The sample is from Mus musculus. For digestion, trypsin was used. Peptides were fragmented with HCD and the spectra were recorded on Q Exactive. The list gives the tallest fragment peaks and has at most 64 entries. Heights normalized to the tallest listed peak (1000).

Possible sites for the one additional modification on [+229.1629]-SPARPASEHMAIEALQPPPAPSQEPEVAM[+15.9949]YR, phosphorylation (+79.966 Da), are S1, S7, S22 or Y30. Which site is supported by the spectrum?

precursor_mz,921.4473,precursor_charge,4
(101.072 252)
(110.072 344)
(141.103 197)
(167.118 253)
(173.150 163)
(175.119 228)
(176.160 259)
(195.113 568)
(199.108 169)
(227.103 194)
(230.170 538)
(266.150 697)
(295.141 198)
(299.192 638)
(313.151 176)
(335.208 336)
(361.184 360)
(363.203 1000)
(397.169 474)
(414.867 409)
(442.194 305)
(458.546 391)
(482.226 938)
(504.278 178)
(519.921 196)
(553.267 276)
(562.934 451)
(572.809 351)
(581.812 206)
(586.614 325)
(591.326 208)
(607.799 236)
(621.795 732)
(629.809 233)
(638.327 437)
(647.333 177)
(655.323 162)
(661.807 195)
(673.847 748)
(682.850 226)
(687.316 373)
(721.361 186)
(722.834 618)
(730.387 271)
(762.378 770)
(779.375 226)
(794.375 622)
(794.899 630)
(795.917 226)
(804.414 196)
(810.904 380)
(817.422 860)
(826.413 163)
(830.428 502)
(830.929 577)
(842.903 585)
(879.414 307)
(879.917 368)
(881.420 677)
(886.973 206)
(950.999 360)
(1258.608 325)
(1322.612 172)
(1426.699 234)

The site is S1, that is, [+229.1629]-S[+79.9663]PARPASEHMAIEALQPPPAPSQEPEVAM[+15.9949]YR. The ion evidence from b4^2+ at 361.184, b1 at 397.169 and b4 at 721.361 matches a modified S1 and not a modification on S7. ion(s): b11^3+ at 482.226, b9^2+ at 621.795 and y14^2+ at 794.375 | fits: S1 | does not fit: S22. Putting the modification on S1 matches b11^3+ at 482.226, b9^2+ at 621.795 and y7 at 881.420; putting it on Y30 does not.

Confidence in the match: near certain
Labelled peaks: 175.119 -> y1, 655.323 -> y5, 881.420 -> y7, 1322.612 -> y11, 661.807 -> y11^2+, 794.375 -> y14^2+, 842.903 -> y15^2+, 397.169 -> b1, 721.361 -> b4, 361.184 -> b4^2+, 553.267 -> b8^2+, 621.795 -> b9^2+, 414.867 -> b9^3+, 687.316 -> b10^2+, 458.546 -> b10^3+, 722.834 -> b11^2+, 482.226 -> b11^3+, 779.375 -> b12^2+, 519.921 -> b12^3+, 562.934 -> b13^3+, 879.414 -> b14^2+, 586.614 -> b14^3+, 591.326 -> y5-CH4SO, 817.422 -> y7-CH4SO, 1258.608 -> y11-CH4SO, 629.809 -> y11-CH4SO^2+, 1426.699 -> y13-CH4SO, 762.378 -> y14-CH4SO^2+, 810.904 -> y15-CH4SO^2+, 504.278 -> b8-H3PO4^2+, 572.809 -> b9-H3PO4^2+, 638.327 -> b10-H3PO4^2+, 673.847 -> b11-H3PO4^2+, 730.387 -> b12-H3PO4^2+, 830.428 -> b14-H3PO4^2+, 886.973 -> b15-H3PO4^2+, 950.999 -> b16-H3PO4^2+, 167.118 -> int(PP-CO), 195.113 -> int(PP), 199.108 -> int(EP-CO), 227.103 -> int(EP), 266.150 -> int(PPA), 295.141 -> int(PSQ-H2O), 313.151 -> int(PSQ), 363.203 -> int(PPPA), 442.194 -> int(PSQE), 101.072 -> Imm-Q, 110.072 -> Imm-H, 230.170 -> whole tag, 830.929 -> b14-H3PO4^2+ isotope, 879.917 -> b14^2+ isotope